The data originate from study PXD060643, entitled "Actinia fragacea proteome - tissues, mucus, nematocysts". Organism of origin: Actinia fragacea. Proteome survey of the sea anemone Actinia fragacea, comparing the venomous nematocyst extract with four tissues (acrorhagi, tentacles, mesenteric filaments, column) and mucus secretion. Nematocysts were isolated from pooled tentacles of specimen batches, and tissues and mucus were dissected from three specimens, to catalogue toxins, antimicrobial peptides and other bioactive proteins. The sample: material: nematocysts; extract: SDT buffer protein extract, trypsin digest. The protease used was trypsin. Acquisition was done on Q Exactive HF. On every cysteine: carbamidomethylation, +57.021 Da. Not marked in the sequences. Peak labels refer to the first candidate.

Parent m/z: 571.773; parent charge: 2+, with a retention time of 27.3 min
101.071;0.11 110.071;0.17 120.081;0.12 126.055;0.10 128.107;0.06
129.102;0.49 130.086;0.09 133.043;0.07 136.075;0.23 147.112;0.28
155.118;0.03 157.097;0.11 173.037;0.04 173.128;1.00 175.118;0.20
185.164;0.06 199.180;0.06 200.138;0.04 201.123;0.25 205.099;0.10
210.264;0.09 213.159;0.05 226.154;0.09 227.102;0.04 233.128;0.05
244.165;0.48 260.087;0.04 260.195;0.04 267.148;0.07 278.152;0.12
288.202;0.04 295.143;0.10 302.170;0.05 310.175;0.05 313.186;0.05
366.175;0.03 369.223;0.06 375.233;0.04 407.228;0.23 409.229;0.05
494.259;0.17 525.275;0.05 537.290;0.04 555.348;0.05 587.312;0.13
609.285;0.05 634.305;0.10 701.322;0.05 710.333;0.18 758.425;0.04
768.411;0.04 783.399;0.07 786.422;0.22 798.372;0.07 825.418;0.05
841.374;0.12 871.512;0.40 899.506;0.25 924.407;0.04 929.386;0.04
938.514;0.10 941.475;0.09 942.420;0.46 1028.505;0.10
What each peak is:
147.112: y1 +K
310.175: y2 +Y
407.228: y3 +P
494.259: y4 +S
609.285: y5 +D
710.333: y6 +T
841.374: y7 +M
942.420: y8 +T
201.123: b2 +TV
302.170: b3 +T
129.102: y1-H2O
130.086: y1-NH3
924.407: y8-H2O
173.128: a2
136.075: immonium Y
Rank 1: TVTMTDSPYK
Posterior probability: 99%
PTMs: none
Elemental formula: C49H79N11O18S
Theoretical neutral mass: 1141.5325 Da
Residues the ladder does not order: T1-V2